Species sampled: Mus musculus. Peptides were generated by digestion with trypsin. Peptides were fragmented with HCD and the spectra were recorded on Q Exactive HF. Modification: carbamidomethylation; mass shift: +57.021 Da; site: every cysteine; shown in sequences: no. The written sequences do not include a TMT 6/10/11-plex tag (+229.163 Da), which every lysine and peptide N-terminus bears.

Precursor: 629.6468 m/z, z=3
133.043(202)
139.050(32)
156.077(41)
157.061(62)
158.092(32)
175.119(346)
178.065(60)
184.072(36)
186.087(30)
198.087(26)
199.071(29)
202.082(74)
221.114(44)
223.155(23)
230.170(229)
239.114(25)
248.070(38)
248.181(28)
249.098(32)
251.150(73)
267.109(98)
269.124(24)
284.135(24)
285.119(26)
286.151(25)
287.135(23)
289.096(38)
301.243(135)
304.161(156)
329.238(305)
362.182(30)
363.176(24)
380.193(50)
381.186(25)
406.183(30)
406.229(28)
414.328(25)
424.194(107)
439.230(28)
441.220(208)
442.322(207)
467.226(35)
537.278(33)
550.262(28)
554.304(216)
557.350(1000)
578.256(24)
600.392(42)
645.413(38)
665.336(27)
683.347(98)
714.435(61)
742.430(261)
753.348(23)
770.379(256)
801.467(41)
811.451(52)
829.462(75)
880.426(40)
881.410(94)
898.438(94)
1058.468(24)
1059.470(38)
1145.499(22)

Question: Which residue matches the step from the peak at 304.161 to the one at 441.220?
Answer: With a residue mass of 137.059, histidine (H) matches the gap of 137.059.

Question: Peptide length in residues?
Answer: 14 residues.

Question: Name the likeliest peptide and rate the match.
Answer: VLDANSCQSELHER
Est. probability: 99%
Competing matches: none found

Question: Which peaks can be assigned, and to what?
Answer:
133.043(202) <Imm-C(cam)>
139.050(32) <none>
156.077(41) <none>
157.061(62) <none>
158.092(32) <y1-NH3>
175.119(346) <y1>
178.065(60) <none>
184.072(36) <internal NS-H2O>
186.087(30) <internal AN>
198.087(26) <none>
199.071(29) <none>
202.082(74) <internal NS>
221.114(44) <y3++>
223.155(23) <internal LH-CO>
230.170(229) <tag ion>
239.114(25) <internal HE-CO>
248.070(38) <internal SC>
248.181(28) <none>
249.098(32) <internal HE-H2O>
251.150(73) <internal LH>
267.109(98) <internal HE>
269.124(24) <none>
284.135(24) <none>
285.119(26) <none>
286.151(25) <y2-H2O>
287.135(23) <y2-NH3>
289.096(38) <internal CQ>
301.243(135) <a1>
304.161(156) <y2>
329.238(305) <b1>
362.182(30) <internal ELH-H2O>
363.176(24) <none>
380.193(50) <internal ELH>
381.186(25) <none>
406.183(30) <none>
406.229(28) <none>
414.328(25) <a2>
424.194(107) <y3-NH3>
439.230(28) <none>
441.220(208) <y3>
442.322(207) <b2>
467.226(35) <internal SELH>
537.278(33) <y4-NH3>
550.262(28) <none>
554.304(216) <y4>
557.350(1000) <b3>
578.256(24) <none>
600.392(42) <none>
645.413(38) <none>
665.336(27) <y5-H2O>
683.347(98) <y5>
714.435(61) <a5>
742.430(261) <b5>
753.348(23) <y6-NH3>
770.379(256) <y6>
801.467(41) <a6>
811.451(52) <b6-H2O>
829.462(75) <b6>
880.426(40) <y7-H2O>
881.410(94) <y7-NH3>
898.438(94) <y7>
1058.468(24) <y8>
1059.470(38) <none>
1145.499(22) <y9>

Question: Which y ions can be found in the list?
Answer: y1, y2, y3, y4, y5, y6, y7, y8 and y9.